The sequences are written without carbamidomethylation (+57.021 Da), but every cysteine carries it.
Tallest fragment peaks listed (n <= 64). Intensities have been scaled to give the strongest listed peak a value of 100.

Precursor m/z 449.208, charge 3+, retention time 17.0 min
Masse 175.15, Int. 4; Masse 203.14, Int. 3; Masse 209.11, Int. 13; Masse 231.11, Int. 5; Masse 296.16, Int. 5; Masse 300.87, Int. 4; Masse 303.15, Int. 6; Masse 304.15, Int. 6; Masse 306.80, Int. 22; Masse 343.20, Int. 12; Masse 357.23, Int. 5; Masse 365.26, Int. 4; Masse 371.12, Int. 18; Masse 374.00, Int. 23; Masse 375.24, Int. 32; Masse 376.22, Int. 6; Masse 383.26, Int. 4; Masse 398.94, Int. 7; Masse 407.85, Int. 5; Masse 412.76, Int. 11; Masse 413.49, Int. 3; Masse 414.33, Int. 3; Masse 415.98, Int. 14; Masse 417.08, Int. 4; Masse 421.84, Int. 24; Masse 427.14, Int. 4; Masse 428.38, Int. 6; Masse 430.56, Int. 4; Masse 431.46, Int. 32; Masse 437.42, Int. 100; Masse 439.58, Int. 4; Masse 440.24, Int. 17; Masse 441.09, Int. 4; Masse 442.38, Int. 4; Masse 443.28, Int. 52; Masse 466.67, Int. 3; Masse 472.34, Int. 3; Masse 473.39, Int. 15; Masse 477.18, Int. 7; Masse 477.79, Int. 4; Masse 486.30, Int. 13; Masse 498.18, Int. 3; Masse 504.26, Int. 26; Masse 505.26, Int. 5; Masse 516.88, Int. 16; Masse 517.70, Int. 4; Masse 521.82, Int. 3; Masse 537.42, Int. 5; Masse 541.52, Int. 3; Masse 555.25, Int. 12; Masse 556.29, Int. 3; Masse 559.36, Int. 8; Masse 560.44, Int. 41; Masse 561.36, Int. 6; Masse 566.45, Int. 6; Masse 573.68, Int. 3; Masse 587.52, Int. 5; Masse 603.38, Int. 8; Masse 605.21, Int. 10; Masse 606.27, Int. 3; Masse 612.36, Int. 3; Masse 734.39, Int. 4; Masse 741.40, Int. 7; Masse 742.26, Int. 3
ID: PVHYDETEAER - firm
Calculated monoisotopic mass: 1344.5946 Da
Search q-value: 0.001
Peaks accounted for: {"443.28": "parent-H2O+++", "375.24": "y3+", "504.26": "y4+", "421.84": "b7++", "306.80": "b5++", "371.12": "b6++", "486.30": "b8++ or y4-H2O+", "412.76": "b7-H2O++", "605.21": "y5+", "741.40": "b6+", "304.15": "y2+", "376.22": "y3+ isotope", "505.26": "y4+ isotope", "175.15": "y1+", "734.39": "y6+", "612.36": "b5+", "606.27": "y5+ isotope", "742.26": "b6+ isotope"}

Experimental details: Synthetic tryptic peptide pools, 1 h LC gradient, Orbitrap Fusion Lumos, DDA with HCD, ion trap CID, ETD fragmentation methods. Recorded for this sample: run type: standard; material: synthetic tryptic peptide pool. Fragmentation method: CID. Low-resolution MS/MS; allow 0.5 m/z on fragment masses. Source: synthetic peptides.